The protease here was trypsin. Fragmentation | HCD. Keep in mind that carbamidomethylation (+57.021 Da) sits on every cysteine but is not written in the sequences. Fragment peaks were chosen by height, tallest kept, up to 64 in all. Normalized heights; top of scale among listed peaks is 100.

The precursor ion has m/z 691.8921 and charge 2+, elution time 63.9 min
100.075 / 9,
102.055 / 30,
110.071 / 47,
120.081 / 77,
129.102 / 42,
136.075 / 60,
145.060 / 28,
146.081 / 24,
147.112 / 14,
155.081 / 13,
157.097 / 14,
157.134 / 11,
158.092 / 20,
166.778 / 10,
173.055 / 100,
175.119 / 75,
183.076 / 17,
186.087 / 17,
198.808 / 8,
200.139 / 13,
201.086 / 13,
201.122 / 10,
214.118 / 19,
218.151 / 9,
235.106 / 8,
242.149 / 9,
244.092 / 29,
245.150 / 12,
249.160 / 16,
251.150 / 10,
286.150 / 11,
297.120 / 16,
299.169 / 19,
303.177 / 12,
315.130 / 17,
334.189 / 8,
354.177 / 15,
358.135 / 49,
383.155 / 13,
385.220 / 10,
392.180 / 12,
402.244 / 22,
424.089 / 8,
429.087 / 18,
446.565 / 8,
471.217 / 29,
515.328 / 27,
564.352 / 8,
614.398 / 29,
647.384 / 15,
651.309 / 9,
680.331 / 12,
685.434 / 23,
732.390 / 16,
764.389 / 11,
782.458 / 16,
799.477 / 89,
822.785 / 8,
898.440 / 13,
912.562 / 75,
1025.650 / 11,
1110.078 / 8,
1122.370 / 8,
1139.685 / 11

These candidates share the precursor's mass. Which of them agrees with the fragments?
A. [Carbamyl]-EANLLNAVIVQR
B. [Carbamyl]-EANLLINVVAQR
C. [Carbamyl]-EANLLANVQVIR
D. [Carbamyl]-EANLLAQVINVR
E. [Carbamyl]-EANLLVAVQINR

Candidate A.

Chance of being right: 0.99
Interpreted peaks:
- 175.119: y1
- 303.177: y2
- 402.244: y3
- 515.328: y4
- 614.398: y5
- 685.434: y6
- 799.477: y7
- 912.562: y8
- 1025.650: y9
- 1139.685: y10
- 173.055: b1
- 244.092: b2
- 358.135: b3
- 471.217: b4
- 158.092: y1-NH3
- 286.150: y2-NH3
- 385.220: y3-NH3
- 782.458: y7-NH3
- 680.331: b6-H2O
- 145.060: a1
- 186.087: int(AN)
- 299.169: int(ANL)
- 102.055: imm E